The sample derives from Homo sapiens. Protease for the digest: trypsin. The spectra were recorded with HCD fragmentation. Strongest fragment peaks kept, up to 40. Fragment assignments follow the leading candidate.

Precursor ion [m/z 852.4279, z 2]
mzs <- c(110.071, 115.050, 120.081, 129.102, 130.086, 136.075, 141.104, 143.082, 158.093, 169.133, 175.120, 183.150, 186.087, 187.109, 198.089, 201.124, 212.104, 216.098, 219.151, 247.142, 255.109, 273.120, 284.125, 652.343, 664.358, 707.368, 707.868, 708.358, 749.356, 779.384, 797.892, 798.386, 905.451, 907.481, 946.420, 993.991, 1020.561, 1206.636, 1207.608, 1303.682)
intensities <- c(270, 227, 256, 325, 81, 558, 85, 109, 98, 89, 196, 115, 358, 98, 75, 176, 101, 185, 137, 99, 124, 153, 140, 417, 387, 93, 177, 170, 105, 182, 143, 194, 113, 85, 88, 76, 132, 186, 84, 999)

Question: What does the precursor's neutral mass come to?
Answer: Neutral mass = 2 × (m/z − 1.00728) = 1702.841 Da.

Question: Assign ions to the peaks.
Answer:
175.12: y1
664.36: y5
779.38: y6
907.48: y7
1020.56: y8
1206.64: y10
1303.68: y11
652.34: y11++
115.05: b1
186.09: b2
273.12: b3
707.37: y12-H2O++
255.11: b3-H2O
158.09: a2
198.09: int. SQ-H2O
216.10: int. SQ
219.15: int. FV-CO
247.14: int. FV
284.13: int. PGE
120.08: imm. F

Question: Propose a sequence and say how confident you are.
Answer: [Carbamyl]-AASQPGELKDWFVGR (0.85)

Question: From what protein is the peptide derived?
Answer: Carboxypeptidase E (CPE, P16870), residues 165 to 179.

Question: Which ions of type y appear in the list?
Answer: y1, y5, y6, y7, y8, y10 and y11.